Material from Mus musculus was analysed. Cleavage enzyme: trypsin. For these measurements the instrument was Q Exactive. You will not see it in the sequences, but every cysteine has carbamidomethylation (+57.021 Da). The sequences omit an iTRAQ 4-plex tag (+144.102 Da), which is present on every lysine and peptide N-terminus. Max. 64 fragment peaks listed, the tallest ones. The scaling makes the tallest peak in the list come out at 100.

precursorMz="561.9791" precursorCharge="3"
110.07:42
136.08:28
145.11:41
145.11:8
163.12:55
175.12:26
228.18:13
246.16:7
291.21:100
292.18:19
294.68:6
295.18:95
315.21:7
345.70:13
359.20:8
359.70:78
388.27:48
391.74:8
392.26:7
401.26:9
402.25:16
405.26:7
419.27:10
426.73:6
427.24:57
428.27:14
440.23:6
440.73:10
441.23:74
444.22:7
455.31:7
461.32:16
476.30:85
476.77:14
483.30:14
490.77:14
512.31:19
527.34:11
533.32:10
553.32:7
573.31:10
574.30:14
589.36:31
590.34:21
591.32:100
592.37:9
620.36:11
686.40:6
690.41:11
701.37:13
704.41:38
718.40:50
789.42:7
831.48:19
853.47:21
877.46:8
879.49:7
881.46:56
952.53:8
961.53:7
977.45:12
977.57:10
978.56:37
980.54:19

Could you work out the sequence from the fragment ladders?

The precursor's neutral mass is 1682.915 Da, given m/z 561.9791 and charge 3+.

y ions in order from the C-terminus, measured from water plus a proton (19.018):
y1 291.21: +272.19 = K(+144.10)
y2 419.27: +128.06 = Q
y3 476.30: +57.03 = G
y4 591.32: +115.02 = a gap consistent with D
y5 704.41: +113.09 = L/I
Interval from the last y ion to the full peptide (MH+): 979.51 = residues not identified by this step

In the b series, reading runs from the N-terminus and begins at a proton (1.007):
b? 589.36: +588.35 = residues not identified by this step
b? 718.40: +129.04 = E
b? 881.46: +163.06 = Y
b? 980.54: +99.08 = V

Result: [588.35 Da]EYVL[115.02 Da]GQK, incomplete where a mass is shown. L stands for leucine or isoleucine, which have the same mass.

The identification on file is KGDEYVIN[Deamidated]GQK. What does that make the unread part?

588.35 Da is [iTRAQ4plex]-K[iTRAQ4plex]GD, whose residues add up to 588.347.
115.02 Da is N[Deamidated], whose residues add up to 115.027.
Whole peptide: calculated 1682.920 Da, measured 1682.915.

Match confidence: near certain
Fragment assignments:
  136.08 immonium Y
  145.11 intact tag
  291.21 y1
  295.18 b3++
  359.70 b4++
  401.26 y2-H2O
  419.27 y2
  441.23 b5++
  476.30 y3
  490.77 b6++
  573.31 y4-H2O
  574.30 y4-NH3
  589.36 b3
  591.32 y4
  690.41 a4
  701.37 b4-NH3
  704.41 y5
  718.40 b4
  853.47 a5
  881.46 b5
  952.53 a6
  980.54 b6